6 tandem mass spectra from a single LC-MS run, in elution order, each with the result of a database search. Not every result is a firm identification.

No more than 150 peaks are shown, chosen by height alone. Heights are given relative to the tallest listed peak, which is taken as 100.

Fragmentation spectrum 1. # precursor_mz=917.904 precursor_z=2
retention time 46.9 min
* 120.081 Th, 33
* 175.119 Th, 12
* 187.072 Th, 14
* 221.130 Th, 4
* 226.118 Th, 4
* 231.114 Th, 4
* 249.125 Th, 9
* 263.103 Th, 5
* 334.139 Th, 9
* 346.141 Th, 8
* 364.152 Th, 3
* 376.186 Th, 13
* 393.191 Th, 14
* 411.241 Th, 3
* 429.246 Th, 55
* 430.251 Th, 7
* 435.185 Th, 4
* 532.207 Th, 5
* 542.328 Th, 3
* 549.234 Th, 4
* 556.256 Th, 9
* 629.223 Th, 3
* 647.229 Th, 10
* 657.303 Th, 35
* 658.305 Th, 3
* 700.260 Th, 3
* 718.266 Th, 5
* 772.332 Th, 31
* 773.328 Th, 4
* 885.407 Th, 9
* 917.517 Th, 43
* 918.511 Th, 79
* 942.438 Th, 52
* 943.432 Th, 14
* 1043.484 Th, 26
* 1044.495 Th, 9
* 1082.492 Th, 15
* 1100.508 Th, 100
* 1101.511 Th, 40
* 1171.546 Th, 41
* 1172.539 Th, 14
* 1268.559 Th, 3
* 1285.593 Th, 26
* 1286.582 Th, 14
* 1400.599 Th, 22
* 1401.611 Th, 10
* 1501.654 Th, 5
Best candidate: GEFTDNAGTGIDTYSMR
Certainty: confident, 99%
Could also be: -
Backbone bonds with an ion: 14 of 16
Annotation:
y(10)	1100.51
y(8)	942.44
y(11)	1171.55
y(10) iso1	1101.51
y(5)	657.30
immonium F	120.08
y(6)	772.33
y(9)	1043.48
y(12)	1285.59
y(13)	1400.60
y(10)-H2O	1082.49
y(3)	393.19
b(2)	187.07
y(1)	175.12
y(13) iso1	1401.61
b(6)-NH3	647.23
y(4)	556.26
y(9) iso1	1044.50
internal-FT	249.13
b(3)	334.14
y(7)	885.41
internal-FTD-H2O	346.14
b(7)-NH3	718.27
y(14)	1501.65
b(5)-H2O	532.21
b(4)	435.19
internal-FT-CO	221.13
internal-FT-H2O	231.11
y(5) iso1	658.31
y(12)-NH3	1268.56
internal-FTD	364.15

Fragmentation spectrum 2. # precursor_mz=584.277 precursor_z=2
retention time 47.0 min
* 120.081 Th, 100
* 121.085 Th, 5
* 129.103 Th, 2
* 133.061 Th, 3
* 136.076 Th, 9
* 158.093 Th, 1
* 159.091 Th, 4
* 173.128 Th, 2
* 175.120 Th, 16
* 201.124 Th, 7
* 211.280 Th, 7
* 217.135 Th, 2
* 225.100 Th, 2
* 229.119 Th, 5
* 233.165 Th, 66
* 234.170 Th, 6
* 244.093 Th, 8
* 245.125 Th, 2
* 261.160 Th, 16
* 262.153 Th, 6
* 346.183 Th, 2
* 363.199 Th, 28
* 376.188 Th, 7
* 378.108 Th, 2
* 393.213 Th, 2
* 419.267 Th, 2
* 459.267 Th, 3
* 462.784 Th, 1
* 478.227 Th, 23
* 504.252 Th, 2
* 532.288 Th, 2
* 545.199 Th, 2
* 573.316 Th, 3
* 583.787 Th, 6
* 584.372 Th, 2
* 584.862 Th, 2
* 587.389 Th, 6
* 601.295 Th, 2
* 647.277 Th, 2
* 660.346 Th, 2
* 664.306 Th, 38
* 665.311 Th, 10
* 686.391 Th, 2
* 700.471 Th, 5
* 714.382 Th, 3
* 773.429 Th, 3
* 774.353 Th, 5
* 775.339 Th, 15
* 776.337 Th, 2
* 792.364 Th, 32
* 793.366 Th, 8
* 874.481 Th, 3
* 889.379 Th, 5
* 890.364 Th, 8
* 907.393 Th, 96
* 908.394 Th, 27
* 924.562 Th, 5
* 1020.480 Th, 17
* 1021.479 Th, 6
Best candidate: FLDQWDTSR
Certainty: confident, 99%
Could also be: -
Backbone bonds with an ion: 8 of 8
Annotation:
immonium F	120.08
y(7)	907.39
a(2)	233.17
y(5)	664.31
y(6)	792.36
y(3)	363.20
y(7) iso1	908.39
y(4)	478.23
y(8)	1020.48
b(2)	261.16
y(1)	175.12
y(6)-NH3	775.34
y(5) iso1	665.31
y(6) iso1	793.37
y(7)-NH3	890.36
internal-DQ	244.09
b(3)	376.19
internal-LD-CO	201.12
a(2) iso1	234.17
y(2)	262.15
y(8) iso1	1021.48
internal-LD	229.12
y(6)-H2O	774.35
b(7)-NH3	889.38
immonium F iso1	121.09
immonium W	159.09
y(2)-NH3	245.13
y(6)-NH3 iso1	776.34
b(4)	504.25
y(5)-NH3	647.28
internal-DQWD	545.20
y(1)-NH3	158.09
Likely co-fragmented peptide: KGGVSDGIYTSLNIGNR, charge 3, m/z 584.31; its peaks: y(3) 346.18, y(4) 459.27, y(5) 573.32, b(7) 601.30, b(8) 714.38, y(7) 773.43, y(8) 874.48

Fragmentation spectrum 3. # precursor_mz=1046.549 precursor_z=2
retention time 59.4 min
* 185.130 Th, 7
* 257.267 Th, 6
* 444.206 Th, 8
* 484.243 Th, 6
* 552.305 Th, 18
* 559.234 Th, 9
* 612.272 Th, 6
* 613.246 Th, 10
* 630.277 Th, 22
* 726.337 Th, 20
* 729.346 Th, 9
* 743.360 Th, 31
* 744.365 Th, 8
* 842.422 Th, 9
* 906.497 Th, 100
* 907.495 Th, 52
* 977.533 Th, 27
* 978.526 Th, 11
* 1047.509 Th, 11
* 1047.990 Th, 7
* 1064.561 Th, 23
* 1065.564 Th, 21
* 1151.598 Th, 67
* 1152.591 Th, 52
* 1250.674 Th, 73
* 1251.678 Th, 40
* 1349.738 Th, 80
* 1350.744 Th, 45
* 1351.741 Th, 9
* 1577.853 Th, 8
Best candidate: ALDSENIVVSSAPGSIEYLK
Certainty: fairly confident, 90%
Could also be: -
Backbone bonds with an ion: 9 of 19
Annotation:
y(8)	906.50
y(13)	1349.74
y(12)	1250.67
y(11)	1151.60
y(8) iso1	907.50
y(13) iso1	1350.74
y(12) iso1	1251.68
b(7)	743.36
y(9)	977.53
y(10)	1064.56
b(6)	630.28
y(10) iso1	1065.56
b(7)-NH3	726.34
y(4)	552.31
b(6)-NH3	613.25
y(13) iso2	1351.74
b(8)	842.42
b(7) iso1	744.37
b(2)	185.13
internal-PGSIE	484.24

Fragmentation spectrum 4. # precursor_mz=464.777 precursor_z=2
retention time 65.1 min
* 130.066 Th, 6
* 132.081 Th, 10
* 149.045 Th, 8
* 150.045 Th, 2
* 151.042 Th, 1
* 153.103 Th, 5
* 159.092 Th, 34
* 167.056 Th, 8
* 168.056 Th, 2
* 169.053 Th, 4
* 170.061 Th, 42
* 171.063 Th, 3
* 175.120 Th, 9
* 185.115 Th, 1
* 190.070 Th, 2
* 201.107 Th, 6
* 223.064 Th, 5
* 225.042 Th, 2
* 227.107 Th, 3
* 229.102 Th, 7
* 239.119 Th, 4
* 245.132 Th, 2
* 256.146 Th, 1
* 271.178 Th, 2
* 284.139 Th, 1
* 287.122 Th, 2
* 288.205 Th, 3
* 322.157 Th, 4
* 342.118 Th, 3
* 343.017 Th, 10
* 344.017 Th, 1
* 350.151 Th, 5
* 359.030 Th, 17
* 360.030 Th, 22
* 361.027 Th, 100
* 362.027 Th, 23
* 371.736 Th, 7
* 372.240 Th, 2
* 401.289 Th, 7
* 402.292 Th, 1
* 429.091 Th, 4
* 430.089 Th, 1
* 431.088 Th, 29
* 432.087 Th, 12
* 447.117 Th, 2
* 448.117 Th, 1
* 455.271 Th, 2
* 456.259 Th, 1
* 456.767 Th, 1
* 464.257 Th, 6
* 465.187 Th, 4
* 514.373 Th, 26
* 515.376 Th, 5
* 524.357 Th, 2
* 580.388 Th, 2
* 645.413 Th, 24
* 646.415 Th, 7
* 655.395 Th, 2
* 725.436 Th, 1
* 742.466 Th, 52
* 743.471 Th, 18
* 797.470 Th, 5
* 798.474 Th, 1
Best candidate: WPMIILR
Certainty: confident, 99%
Could also be: -
Backbone bonds with an ion: 6 of 6
Annotation:
y(6)	742.47
immonium W	159.09
y(4)	514.37
y(5)	645.41
y(6) iso1	743.47
y(1)	175.12
y(5) iso1	646.42
y(3)	401.29
y(6) 2+	371.74
y(4) iso1	515.38
y(2)	288.21
y(6) 2+ iso1	372.24
y(2)-NH3	271.18
internal-PMII	455.27
a(2)	256.15
precursor-NH3 2+	456.26
y(3) iso1	402.29
b(2)	284.14
y(6)-NH3	725.44

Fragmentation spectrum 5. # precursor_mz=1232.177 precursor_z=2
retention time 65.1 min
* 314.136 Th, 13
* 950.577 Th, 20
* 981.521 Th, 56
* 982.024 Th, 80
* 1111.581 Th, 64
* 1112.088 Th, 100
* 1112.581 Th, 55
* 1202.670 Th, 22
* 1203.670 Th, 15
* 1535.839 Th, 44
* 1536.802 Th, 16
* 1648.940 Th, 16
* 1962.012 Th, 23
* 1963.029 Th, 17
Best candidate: LKPYPTDIYAVHDHLVALIER
Certainty: fairly confident, 90%
Could also be: -
Backbone bonds with an ion: 6 of 20
Annotation:
y(19) 2+ iso1	1112.09
y(17) 2+ iso1	982.02
y(19) 2+	1111.58
y(17) 2+	981.52
y(19) 2+ iso2	1112.58
y(13)	1535.84
y(17)	1962.01
y(10)	1202.67
y(8)	950.58
y(17) iso1	1963.03
y(14)	1648.94
y(10) iso1	1203.67
internal-PTD	314.14

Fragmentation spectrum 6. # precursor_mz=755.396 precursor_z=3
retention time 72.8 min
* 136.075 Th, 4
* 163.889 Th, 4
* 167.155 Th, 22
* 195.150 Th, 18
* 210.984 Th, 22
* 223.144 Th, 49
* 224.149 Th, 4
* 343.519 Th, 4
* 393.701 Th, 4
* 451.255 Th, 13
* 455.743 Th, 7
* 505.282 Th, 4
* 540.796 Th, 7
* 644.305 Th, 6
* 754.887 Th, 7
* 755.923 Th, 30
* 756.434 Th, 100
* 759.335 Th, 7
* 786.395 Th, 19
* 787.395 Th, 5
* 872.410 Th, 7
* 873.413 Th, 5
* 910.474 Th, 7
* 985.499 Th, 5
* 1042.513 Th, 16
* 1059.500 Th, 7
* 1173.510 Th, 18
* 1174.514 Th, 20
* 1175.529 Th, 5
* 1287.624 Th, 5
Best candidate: WGVSAAAPVAVAAAGGAAPAAAAEEK
Certainty: tentative, 60%
Could also be: -
Annotation:
y(8)	786.40
y(12)	1042.51
b(10)	910.47
y(11)	985.50
y(8) iso1	787.40
y(8) 2+	393.70

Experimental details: In terms of species, the sample is from Brucella abortus. Conditions of this sample: strain: 104-M; material: cells. Digestion protease: trypsin. Source instrument: Q Exactive.